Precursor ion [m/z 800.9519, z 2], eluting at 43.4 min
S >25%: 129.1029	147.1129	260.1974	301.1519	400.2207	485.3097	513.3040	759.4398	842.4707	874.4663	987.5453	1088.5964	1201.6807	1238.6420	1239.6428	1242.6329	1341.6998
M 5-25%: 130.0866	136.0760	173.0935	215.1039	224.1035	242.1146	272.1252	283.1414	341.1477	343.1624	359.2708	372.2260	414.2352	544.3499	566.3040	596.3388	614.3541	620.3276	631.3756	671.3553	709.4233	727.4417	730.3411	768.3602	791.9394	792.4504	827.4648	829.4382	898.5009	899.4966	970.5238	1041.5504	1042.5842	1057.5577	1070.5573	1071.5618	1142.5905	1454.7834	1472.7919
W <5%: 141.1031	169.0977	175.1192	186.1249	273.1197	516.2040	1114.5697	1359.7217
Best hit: KGDVITIDGASGQVLK - firm, 99%
Mods: none
Elemental formula: C69H121N19O24
Calculated monoisotopic mass: 1599.8832 Da
Share of listed intensity explained: 75%
Backbone bonds with an ion: 15 of 15
Protein: Pyruvate, phosphate dikinase (ppdK, Q57EM2)
Residues the ladder does not order: none
Marked peaks: 129.1029 -> y1-H2O, 130.0866 -> y1-NH3, 147.1129 -> y1, 169.0977 -> b2-NH3, 186.1249 -> b2, 215.1039 -> internal DV, 260.1974 -> y2, 272.1252 -> internal GDV, 273.1197 -> internal SGQ, 283.1414 -> b3-H2O, 301.1519 -> b3, 359.2708 -> y3, 372.2260 -> a4, 400.2207 -> b4, 485.3097 -> a5, 513.3040 -> b5, 544.3499 -> y5, 596.3388 -> b6-H2O, 614.3541 -> b6, 631.3756 -> y6, 671.3553 -> b14++, 709.4233 -> b7-H2O, 727.4417 -> b7, 759.4398 -> y8, 791.9394 -> parent-H2O++, 792.4504 -> parent-NH3++, 842.4707 -> b8, 874.4663 -> y9, 899.4966 -> b9, 970.5238 -> b10, 987.5453 -> y10, 1057.5577 -> b11, 1071.5618 -> y11-NH3, 1088.5964 -> y11, 1114.5697 -> b12, 1201.6807 -> y12, 1242.6329 -> b13, 1341.6998 -> b14, 1454.7834 -> b15, 1472.7919 -> y15

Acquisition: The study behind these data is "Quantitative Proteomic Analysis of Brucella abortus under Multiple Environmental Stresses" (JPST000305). Sample from Brucella abortus. Recorded for this sample: strain: 104-M; material: cells. enzyme=trypsin. Instrument: Q Exactive.